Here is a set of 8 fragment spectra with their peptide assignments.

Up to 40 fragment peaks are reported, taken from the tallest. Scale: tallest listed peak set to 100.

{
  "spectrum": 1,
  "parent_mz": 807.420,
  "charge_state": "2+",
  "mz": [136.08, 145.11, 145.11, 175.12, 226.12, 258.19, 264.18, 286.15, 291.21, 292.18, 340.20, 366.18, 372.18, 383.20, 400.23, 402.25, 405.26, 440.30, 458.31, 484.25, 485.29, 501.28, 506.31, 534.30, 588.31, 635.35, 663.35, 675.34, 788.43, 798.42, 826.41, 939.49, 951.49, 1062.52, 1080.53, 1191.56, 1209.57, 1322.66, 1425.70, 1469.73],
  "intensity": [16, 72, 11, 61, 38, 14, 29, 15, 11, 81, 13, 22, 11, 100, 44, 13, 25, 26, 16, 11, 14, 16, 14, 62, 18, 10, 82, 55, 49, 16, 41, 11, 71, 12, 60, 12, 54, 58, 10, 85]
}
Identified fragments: 383.20 y3-NH3, 663.35 b4, 292.18 b1, 145.11 tag ion, 951.49 y8, 534.30 b3, 175.12 y1, 1080.53 y9, 1322.66 y11, 675.34 y6, 1209.57 y10, 788.43 y7, 400.23 y3, 826.41 b5, 226.12 int. PQ, 264.18 a1, 405.26 b2, 588.31 y5, 136.08 immonium Y, 798.42 precursor-H2O(2+), 501.28 y4, 286.15 y2-NH3, 506.31 a3, 1062.52 y9-H2O, 1191.56 y10-H2O, 484.25 y4-NH3, 372.18 int. LEE, 939.49 b6, 635.35 a4
Rank 1: (itraq4)-FLEEYLSSTPQR
Chance of being right: 0.99
Lower-ranked matches: none in contention
Modifications: an iTRAQ 4-plex tag on the N-terminus; Calculated mass: 1612.8219 Da; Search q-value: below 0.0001; Measured neutral mass: 1612.825 Da; Residues whose order the peaks leave open: P10-Q11

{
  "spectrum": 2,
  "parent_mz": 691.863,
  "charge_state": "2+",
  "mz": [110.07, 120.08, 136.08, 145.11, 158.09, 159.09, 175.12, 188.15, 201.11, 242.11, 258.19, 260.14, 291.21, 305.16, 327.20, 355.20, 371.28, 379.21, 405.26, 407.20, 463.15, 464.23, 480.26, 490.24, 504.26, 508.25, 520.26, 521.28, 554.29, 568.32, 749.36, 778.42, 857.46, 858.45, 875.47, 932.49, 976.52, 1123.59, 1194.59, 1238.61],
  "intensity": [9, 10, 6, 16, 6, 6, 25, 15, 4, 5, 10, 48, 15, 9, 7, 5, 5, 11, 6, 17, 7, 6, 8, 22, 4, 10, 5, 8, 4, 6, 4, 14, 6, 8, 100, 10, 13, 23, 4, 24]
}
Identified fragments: 875.47 y9, 260.14 b1, 175.12 y1, 1123.59 y11, 490.24 b3-H2O, 407.20 b2, 145.11 tag ion, 778.42 y8, 976.52 y10, 379.21 a2, 508.25 b3, 120.08 immonium F, 305.16 y2-NH3, 521.28 y5, 858.45 y9-NH3, 480.26 a3, 158.09 y1-NH3, 857.46 y9-H2O, 242.11 int. PSG, 355.20 int. PSGI, 504.26 y5-NH3, 749.36 b6
Rank 1: (itraq4)-DFTPSGIAGAFR
Chance of being right: 0.99
Lower-ranked matches: none in contention
Modifications: an iTRAQ 4-plex tag on the N-terminus; Calculated mass: 1381.7112 Da; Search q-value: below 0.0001; Measured neutral mass: 1381.711 Da; Residues whose order the peaks leave open: S5-G6, A8-F11

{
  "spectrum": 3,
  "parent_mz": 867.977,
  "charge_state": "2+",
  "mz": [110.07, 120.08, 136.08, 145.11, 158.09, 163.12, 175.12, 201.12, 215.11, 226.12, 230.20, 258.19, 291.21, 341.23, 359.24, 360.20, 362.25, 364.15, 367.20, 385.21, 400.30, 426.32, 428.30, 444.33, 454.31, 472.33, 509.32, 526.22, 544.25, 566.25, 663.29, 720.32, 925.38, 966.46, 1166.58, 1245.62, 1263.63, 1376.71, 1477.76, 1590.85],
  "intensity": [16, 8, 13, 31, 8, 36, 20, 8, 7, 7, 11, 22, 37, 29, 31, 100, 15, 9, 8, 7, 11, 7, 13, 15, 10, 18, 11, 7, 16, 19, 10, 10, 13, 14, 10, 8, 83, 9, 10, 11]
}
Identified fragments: 360.20 y4, 1263.63 y12, 359.24 b2, 145.11 tag ion, 341.23 b2-H2O, 258.19 b1, 175.12 y1, 472.33 b3, 444.33 a3, 966.46 y9, 136.08 immonium Y, 230.20 a1, 1477.76 y14, 454.31 b3-H2O, 1166.58 y11, 1376.71 y13, 158.09 y1-NH3, 1245.62 y12-H2O, 201.12 int. SL, 215.11 y2-NH3, 385.21 int. PSLS
Rank 1: (itraq4)-LTLPSLSLQYDGAGR
Chance of being right: 0.99
Lower-ranked matches: none in contention
Modifications: an iTRAQ 4-plex tag on the N-terminus; Calculated mass: 1733.9434 Da; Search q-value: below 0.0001; Measured neutral mass: 1733.939 Da; Residues whose order the peaks leave open: S5-L6, S7-D11, G12-G14

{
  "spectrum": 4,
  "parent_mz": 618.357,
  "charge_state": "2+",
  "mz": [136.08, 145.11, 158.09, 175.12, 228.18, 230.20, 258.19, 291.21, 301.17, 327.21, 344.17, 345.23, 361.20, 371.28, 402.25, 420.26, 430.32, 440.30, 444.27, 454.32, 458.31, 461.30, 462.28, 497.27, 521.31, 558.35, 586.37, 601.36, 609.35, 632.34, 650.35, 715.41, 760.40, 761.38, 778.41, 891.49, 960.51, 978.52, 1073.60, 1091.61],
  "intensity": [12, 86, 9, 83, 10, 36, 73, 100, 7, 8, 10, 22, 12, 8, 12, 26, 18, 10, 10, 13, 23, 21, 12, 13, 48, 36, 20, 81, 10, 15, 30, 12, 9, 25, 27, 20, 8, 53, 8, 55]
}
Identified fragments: 291.21 y1, 145.11 tag ion, 258.19 b1, 978.52 y7, 521.31 y3, 230.20 a1, 650.35 y4, 778.41 y5, 420.26 y2, 761.38 y5-NH3, 458.31 b3, 345.23 b2, 891.49 y6, 586.37 b4, 430.32 a3, 632.34 y4-H2O, 715.41 b5, 402.25 y2-H2O, 440.30 b3-H2O, 609.35 precursor-H2O(2+), 760.40 y5-H2O, 327.21 b2-H2O, 960.51 y7-H2O
Rank 1: (itraq4)-LSLQETEK(itraq4)
Chance of being right: 0.99
Lower-ranked matches: none in contention
Modifications: an iTRAQ 4-plex tag on the N-terminus and an iTRAQ 4-plex tag on K8; Calculated mass: 1234.7013 Da; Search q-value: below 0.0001; Measured neutral mass: 1234.699 Da; Residues whose order the peaks leave open: none

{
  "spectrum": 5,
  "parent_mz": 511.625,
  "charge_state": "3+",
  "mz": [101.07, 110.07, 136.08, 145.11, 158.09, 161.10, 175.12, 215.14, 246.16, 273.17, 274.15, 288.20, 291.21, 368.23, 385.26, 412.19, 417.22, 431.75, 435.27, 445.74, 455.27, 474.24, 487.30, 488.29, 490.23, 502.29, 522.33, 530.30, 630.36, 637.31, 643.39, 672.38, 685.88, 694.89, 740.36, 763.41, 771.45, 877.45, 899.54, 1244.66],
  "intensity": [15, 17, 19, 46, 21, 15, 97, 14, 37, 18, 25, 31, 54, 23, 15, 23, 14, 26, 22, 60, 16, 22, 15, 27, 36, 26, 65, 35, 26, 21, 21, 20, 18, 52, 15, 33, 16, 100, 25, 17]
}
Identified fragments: 175.12 y1, 522.33 y7(2+), 445.74 b5(2+), 145.11 tag ion, 246.16 a1, 490.23 b3, 530.30 y4, 630.36 y9(2+), 502.29 b6(2+), 274.15 b1, 158.09 y1-NH3, 643.39 y5, 771.45 y6, 101.07 immonium Q, 417.22 y3
Rank 1: (itraq4)-ETDK(itraq4)QILQNR
Chance of being right: 0.99
Lower-ranked matches: none in contention
Modifications: an iTRAQ 4-plex tag on the N-terminus and an iTRAQ 4-plex tag on K4; Calculated mass: 1531.8562 Da; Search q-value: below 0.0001; Measured neutral mass: 1531.853 Da; Residues whose order the peaks leave open: T2-D3, Q8-N9

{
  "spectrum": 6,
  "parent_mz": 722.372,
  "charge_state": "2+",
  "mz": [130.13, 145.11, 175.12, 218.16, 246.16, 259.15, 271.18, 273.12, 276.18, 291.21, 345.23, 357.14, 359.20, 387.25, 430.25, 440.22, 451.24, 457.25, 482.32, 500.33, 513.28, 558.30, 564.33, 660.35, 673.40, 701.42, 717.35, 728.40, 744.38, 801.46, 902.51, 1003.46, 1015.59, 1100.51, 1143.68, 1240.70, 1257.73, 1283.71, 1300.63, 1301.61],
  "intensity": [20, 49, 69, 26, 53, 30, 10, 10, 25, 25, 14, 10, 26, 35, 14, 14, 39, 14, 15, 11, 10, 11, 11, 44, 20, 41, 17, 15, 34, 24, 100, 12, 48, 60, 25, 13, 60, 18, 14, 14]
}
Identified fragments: 145.11 tag ion, 451.24 y2, 359.20 b2, 291.21 y1, 717.35 b6, 564.33 y3, 513.28 b4-H2O
Rank 1: (itraq4)-VDATADYIC(cam)K(itraq4)
Chance of being right: 0.90
Lower-ranked matches: none in contention
Modifications: an iTRAQ 4-plex tag on the N-terminus, carbamidomethylation on C9 and an iTRAQ 4-plex tag on K10; Calculated mass: 1442.7319 Da; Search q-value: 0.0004; Measured neutral mass: 1442.729 Da; Residues whose order the peaks leave open: V1-D2, A3-D6

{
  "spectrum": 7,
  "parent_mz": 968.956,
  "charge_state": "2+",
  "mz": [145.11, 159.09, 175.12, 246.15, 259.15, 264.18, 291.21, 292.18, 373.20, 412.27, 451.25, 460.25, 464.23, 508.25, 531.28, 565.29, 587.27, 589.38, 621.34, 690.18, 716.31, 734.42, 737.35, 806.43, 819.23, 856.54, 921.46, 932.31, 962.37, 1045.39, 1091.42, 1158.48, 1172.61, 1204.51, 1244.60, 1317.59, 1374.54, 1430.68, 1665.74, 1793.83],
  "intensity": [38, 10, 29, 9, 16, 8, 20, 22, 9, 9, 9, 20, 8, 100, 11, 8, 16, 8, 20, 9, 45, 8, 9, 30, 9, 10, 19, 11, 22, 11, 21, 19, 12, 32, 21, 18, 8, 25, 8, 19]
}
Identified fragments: 145.11 tag ion, 806.43 y6, 175.12 y1, 921.46 y7, 259.15 b1, 531.28 a3, 159.09 immonium W, 373.20 b2, 246.15 y2
Rank 1: (itraq4)-NNWDQVDDFNWLAR
Chance of being right: 0.90
Lower-ranked matches: none in contention
Modifications: an iTRAQ 4-plex tag on the N-terminus; Calculated mass: 1935.8986 Da; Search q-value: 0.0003; Measured neutral mass: 1935.897 Da; Residues whose order the peaks leave open: W3-D7, F9-L12

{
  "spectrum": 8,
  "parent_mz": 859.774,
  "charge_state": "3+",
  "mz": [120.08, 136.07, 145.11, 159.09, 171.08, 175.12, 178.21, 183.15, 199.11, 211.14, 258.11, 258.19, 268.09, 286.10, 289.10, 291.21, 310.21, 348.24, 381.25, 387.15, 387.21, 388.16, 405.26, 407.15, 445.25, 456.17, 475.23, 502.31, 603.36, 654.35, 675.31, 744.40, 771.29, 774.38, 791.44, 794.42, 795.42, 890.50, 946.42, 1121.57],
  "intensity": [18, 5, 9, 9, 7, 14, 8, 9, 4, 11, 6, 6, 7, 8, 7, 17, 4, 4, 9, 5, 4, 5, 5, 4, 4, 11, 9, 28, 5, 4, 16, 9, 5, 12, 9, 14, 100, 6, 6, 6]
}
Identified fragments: 502.31 y3, 291.21 y1, 145.11 tag ion, 791.44 y6, 159.09 immonium W, 381.25 int. PLVA, 286.10 b3-H2O, 890.50 y7, 387.15 b4-H2O, 405.26 y2, 388.16 int. VC(cam)Q, 603.36 y4, 310.21 int. PLV
Rank 1: (ac)-SSSTSWELPLVAVC(cam)QVTSTPNK(itraq4)
Chance of being right: 0.90
Lower-ranked matches: none in contention
Modifications: acetylation on the N-terminus, carbamidomethylation on C14 and an iTRAQ 4-plex tag on K22; Calculated mass: 2576.2914 Da; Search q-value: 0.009; Measured neutral mass: 2576.300 Da; Residues whose order the peaks leave open: S1-Q15, T17-S18

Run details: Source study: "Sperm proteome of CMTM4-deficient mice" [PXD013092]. Taxon: Mus musculus. Recorded for this sample: material: sperm; itraq mix: Cmtm4 knockout and wild type. Digested with trypsin. Mass spectrometer: Q Exactive.